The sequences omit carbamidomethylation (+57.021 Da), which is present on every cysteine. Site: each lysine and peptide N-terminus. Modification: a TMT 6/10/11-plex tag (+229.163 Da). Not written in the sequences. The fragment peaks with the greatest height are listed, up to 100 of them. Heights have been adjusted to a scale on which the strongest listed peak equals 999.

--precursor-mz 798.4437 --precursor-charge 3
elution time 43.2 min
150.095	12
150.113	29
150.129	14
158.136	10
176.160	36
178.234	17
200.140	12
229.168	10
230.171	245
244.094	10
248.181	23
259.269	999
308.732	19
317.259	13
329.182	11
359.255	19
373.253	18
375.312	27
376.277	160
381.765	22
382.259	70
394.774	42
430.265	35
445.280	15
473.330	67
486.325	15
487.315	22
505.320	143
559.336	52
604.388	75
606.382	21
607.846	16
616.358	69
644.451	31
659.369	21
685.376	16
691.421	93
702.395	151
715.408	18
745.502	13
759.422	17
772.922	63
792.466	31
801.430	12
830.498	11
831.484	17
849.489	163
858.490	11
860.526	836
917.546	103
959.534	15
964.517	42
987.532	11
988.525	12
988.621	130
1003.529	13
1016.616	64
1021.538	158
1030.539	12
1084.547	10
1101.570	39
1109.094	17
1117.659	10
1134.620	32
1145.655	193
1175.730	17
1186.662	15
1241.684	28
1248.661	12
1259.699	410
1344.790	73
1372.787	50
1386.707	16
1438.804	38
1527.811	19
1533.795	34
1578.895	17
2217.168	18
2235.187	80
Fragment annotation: 376.277 = y1+ +K, 505.320 = y2+ +E, 604.388 = y3+ +V, 691.421 = y4+ +S, 792.466 = y5+ +T, 849.489 = y6+ +G, 964.517 = y7+ +D, 1021.538 = y8+ +G, 1134.620 = y9+ +I, 1248.661 = y10+ +N, 1533.795 = y13+ +GVE, 644.451 = b2+ +GK, 745.502 = b3+ +T, 373.253 = b3++, 860.526 = b4+ +D, 917.546 = b5+ +G, 1016.616 = b6+ +V, 1145.655 = b7+ +E, 1259.699 = b8+ +N, 1372.787 = b9+ +I, 715.408 = b10++ +G, 772.922 = b11++ +D, 801.430 = b12++ +G, 831.484 = y6-H2O+, 1003.529 = y8-H2O+, 1241.684 = b8-H2O+, 1527.811 = b11-NH3+, 988.621 = a6+, 1117.659 = a7+, 1344.790 = a9+, 244.094 = internal EN, 230.171 = whole tag
Plausible peptides:
* GKTDGVENIGDGTSVEK, very high
Formula: C93[13C]12H176N23[15N]3O36
Calculated monoisotopic mass: 2392.3054 Da
Precursor mass error: +1.6 ppm
Cleavages seen: 15 of 16
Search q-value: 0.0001
Observed mass: 2392.309 Da

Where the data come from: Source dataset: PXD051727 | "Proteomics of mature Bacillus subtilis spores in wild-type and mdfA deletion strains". Taxonomy: Bacillus subtilis PY79. Spores lysed in 8 M urea, reduced with TCEP, alkylated with chloroacetamide, digested with LysC and trypsin, C18 desalted, TMT10plex labelled, high-pH reversed-phase fractionated into 8 fractions; nano-UPLC C18 with Orbitrap Fusion Lumos HCD data-dependent acquisition. Sample details: strain: PY79; material: mature spores; extract: high pH reversed-phase peptide fraction; fraction: 3. The peptides result from digestion with trypsin.